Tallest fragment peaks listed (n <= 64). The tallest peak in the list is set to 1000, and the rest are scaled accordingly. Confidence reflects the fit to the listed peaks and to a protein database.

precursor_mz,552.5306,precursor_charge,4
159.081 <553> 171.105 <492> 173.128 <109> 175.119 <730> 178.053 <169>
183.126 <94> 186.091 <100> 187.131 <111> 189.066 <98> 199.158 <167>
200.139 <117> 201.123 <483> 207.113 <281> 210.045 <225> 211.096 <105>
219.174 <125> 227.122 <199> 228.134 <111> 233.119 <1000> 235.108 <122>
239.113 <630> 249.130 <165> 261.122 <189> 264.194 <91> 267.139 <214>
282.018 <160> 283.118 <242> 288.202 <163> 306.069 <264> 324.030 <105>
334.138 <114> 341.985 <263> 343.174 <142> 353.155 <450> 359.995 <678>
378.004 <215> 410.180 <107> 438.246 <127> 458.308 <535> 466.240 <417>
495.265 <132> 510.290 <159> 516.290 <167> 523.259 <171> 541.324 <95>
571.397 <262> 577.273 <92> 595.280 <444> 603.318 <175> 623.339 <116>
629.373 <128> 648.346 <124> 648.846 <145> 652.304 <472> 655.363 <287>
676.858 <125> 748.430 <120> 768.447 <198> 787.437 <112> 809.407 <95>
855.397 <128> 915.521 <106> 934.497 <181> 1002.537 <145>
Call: THNLEPYFE[Carbamidomethyl]SFINNLRR
ID confidence: 90%
Molecular formula: C99H147N29O29; Mass error: +0.6 ppm; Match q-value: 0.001; From protein: Keratin, type II cytoskeletal 1 (KRT1, P04264); Location: 224-240; Taxon: Homo sapiens; Neutral mass: 2206.093 Da; Stretches of unproven order: T1-H2, P6-Y7, S10-R16
Identified fragments:
159.081 <553>(unassigned) 171.105 <492>(unassigned) 173.128 <109>(unassigned) 175.119 <730>(y1) 178.053 <169>(unassigned)
183.126 <94>(unassigned) 186.091 <100>(unassigned) 187.131 <111>(unassigned) 189.066 <98>(unassigned) 199.158 <167>(unassigned)
200.139 <117>(unassigned) 201.123 <483>(unassigned) 207.113 <281>(unassigned) 210.045 <225>(unassigned) 211.096 <105>(unassigned)
219.174 <125>(unassigned) 227.122 <199>(unassigned) 228.134 <111>(unassigned) 233.119 <1000>(unassigned) 235.108 <122>(unassigned)
239.113 <630>(b2) 249.130 <165>(unassigned) 261.122 <189>(unassigned) 264.194 <91>(unassigned) 267.139 <214>(unassigned)
282.018 <160>(unassigned) 283.118 <242>(unassigned) 288.202 <163>(unassigned) 306.069 <264>(unassigned) 324.030 <105>(unassigned)
334.138 <114>(unassigned) 341.985 <263>(unassigned) 343.174 <142>(unassigned) 353.155 <450>(b3) 359.995 <678>(unassigned)
378.004 <215>(unassigned) 410.180 <107>(unassigned) 438.246 <127>(a4) 458.308 <535>(unassigned) 466.240 <417>(b4)
495.265 <132>(unassigned) 510.290 <159>(y8²⁺) 516.290 <167>(unassigned) 523.259 <171>(unassigned) 541.324 <95>(y4-NH3)
571.397 <262>(unassigned) 577.273 <92>(b5-H2O) 595.280 <444>(b5) 603.318 <175>(y9²⁺) 623.339 <116>(unassigned)
629.373 <128>(unassigned) 648.346 <124>(unassigned) 648.846 <145>(unassigned) 652.304 <472>(unassigned) 655.363 <287>(y5-NH3)
676.858 <125>(y10²⁺) 748.430 <120>(unassigned) 768.447 <198>(y6-NH3) 787.437 <112>(unassigned) 809.407 <95>(unassigned)
855.397 <128>(b7) 915.521 <106>(y7-NH3) 934.497 <181>(unassigned) 1002.537 <145>(y8-NH3)

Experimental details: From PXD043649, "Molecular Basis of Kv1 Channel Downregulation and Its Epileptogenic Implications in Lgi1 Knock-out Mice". The sample material stems from Mus musculus. Experimental condition: extract: anti-Kv1.2 immunoprecipitate (CHAPS-solubilised). Protein digestion was performed with trypsin. These spectra were measured on Q Exactive.